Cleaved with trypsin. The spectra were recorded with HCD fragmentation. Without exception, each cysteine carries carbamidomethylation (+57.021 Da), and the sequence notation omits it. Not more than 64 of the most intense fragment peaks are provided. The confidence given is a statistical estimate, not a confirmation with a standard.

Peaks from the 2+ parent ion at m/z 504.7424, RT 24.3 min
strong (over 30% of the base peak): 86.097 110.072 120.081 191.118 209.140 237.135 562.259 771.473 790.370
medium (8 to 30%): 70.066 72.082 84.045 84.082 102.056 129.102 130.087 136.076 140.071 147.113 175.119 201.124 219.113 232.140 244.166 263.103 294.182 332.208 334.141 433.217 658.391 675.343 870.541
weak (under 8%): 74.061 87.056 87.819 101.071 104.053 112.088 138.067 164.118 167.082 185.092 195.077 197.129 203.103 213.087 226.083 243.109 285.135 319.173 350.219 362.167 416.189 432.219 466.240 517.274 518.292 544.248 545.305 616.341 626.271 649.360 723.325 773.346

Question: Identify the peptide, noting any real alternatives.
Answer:
- AFDIENGSR	99%

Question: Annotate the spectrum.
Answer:
84.05,immonium E-H2O
86.10,immonium L/I
87.06,immonium N
102.06,immonium E
112.09,immonium R-NH3
120.08,immonium F
175.12,y1
191.12,a2
219.11,b2
263.10,internal-FD
319.17,y3
334.14,b3
416.19,y4-NH3
433.22,y4
544.25,y5-H2O
562.26,y5
675.34,y6
773.35,y7-NH3
790.37,y7
Probably mixed in: HVILLAEGR, charge 2, m/z 504.30; its peaks: y2 232.14, b2 237.14, b3 350.22, y4 432.22, y5 545.31, y6 658.39, y7 771.47, y8 870.54